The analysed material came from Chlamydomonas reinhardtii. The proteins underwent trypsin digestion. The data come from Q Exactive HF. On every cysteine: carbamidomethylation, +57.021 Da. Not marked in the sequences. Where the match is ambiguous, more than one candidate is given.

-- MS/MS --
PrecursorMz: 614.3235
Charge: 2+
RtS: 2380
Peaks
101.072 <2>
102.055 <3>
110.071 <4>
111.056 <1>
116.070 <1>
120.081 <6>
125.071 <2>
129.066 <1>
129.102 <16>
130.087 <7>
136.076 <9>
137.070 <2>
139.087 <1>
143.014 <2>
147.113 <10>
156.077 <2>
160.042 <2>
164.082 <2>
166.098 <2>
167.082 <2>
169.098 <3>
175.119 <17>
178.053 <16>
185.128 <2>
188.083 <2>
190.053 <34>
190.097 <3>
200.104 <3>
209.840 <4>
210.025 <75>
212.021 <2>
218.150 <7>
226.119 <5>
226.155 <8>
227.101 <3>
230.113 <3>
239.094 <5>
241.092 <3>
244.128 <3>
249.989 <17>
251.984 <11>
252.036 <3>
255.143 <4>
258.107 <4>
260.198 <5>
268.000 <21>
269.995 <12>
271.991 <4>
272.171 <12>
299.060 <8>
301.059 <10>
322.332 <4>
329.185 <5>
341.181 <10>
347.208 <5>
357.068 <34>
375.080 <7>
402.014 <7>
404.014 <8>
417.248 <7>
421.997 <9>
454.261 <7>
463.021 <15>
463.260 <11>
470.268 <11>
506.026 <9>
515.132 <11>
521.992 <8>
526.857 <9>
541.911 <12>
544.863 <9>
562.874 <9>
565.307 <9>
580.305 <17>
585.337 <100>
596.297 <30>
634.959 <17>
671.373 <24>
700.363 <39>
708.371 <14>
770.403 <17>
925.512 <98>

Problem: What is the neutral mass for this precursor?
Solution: 1226.632 Da [(m/z − 1.00728) × 2].

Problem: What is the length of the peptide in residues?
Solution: Its length is 11 residues.

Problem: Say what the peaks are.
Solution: [(147.113, "y1 +K"), (218.150, "y2 +A"), (417.248, "y4 +AQ"), (585.337, "y6 +PA"), (700.363, "y7 +D"), (925.512, "y9 +PK"), (463.260, "y9++"), (190.053, "b1 +(ac)-M(ox)"), (129.102, "y1-H2O"), (130.087, "y1-NH3"), (329.185, "y3-NH3"), (341.181, "int(PKD)"), (101.072, "imm(Q)")]

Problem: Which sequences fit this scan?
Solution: (ac)-M(ox)LPKDPAAQAK
Confidence: 99%

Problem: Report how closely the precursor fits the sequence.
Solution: Calculated m/z 614.3237 implies an error of -0.4 ppm.

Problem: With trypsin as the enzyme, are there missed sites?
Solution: 1, located after K4.

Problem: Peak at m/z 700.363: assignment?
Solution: At m/z 700.363 the ion is y7, which denotes the last 7 residues (DPAAQAK), charge 1+.